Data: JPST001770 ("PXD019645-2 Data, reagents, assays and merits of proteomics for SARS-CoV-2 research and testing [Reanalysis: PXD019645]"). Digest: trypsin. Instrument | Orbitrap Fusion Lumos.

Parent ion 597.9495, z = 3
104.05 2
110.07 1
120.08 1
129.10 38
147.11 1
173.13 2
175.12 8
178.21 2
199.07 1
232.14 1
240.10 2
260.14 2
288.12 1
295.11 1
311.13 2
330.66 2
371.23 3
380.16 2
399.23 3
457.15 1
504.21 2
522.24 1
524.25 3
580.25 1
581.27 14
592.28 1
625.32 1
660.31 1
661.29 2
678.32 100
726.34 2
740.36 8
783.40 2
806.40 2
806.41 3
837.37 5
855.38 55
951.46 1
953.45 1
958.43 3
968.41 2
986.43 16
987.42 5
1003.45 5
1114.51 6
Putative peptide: ELRPEDDMKPGSFDR
Confidence in the match: 99%
Alternative assignments: none close
Mods: none
Calculated monoisotopic mass: 1790.8257 Da
Precursor error: +0.5 ppm
Matched intensity: 75%
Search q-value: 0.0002
Observed mass: 1790.827 Da
Residues whose order the peaks leave open: E1-R3, P4-E5, S12-D14
Marked peaks:
mz,ion
104.05,imm M
120.08,imm F
175.12,y1
260.14,int MK
330.66,y6-H2O 2+
399.23,b3
504.21,int PGSFD
524.25,y4
581.27,y5
625.32,b5
660.31,y6-H2O
661.29,y6-NH3
678.32,y6
740.36,b6
806.41,y7
837.37,b7-H2O
855.38,b7
958.43,a8
968.41,b8-H2O
986.43,b8
1114.51,b9